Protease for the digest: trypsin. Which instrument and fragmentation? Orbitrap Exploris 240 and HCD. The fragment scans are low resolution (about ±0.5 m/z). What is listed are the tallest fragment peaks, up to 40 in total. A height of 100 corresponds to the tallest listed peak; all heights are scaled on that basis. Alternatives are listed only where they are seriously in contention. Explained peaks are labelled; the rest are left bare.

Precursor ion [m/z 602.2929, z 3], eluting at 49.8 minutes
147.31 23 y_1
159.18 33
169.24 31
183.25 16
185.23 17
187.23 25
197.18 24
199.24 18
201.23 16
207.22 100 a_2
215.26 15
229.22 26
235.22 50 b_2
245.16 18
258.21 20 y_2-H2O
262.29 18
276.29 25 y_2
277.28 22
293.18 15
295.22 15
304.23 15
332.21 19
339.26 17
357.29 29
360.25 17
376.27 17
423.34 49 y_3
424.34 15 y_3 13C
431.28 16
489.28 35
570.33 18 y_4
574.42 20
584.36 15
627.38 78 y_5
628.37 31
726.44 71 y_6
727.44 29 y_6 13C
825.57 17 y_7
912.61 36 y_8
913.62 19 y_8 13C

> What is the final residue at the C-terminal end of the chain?
Lysine [K].

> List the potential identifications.
SFLDSDEVSVVGFFEK (prob. 99%)